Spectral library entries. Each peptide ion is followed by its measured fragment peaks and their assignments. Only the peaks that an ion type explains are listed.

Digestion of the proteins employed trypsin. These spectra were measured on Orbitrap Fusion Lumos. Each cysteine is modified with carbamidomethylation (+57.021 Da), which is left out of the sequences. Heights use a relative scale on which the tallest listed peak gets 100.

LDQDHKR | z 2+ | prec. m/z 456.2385
101.070 (6) [immonium Q] 175.118 (19) [y(1)] 201.123 (9) [a(2)] 229.117 (6) [b(2)] 303.214 (6) [y(2)]
333.176 (20) [y(5)-H2O 2+] 440.272 (25) [y(3)] 447.232 (17) [p-H2O 2+] 555.298 (18) [y(4)] 666.334 (20) [y(5)-NH3]
683.358 (48) [y(5)] 780.376 (15) [y(6)-H2O] 798.384 (78) [y(6)] 911.466 (100) [p]
Probability: 99%

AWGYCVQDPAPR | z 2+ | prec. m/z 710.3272
133.042 (4) [immonium C(cam)] 136.075 (3) [immonium Y] 159.091 (4) [immonium W] 175.118 (2) [y(1)] 230.129 (16) [a(2)]
232.110 (3) [CV-CO internal] 244.108 (2) [WG internal] 255.144 (6) [y(2)-NH3] 258.123 (18) [b(2)] 260.106 (2) [CV internal]
272.172 (5) [y(2)] 315.144 (12) [b(3)] 324.101 (2) [YC internal] 343.162 (1) [VQD internal] 343.207 (1) [y(3)]
381.123 (6) [GYC internal] 407.170 (2) [WGY internal] 423.232 (2) [y(4)-NH3] 440.261 (100) [y(4)] 503.187 (1) [CVQD internal]
555.287 (4) [y(5)] 666.317 (2) [y(6)-NH3] 683.347 (18) [y(6)] 782.413 (15) [y(7)] 942.445 (28) [y(8)]
1105.516 (11) [y(9)] 1162.528 (50) [y(10)]
Probability: 99%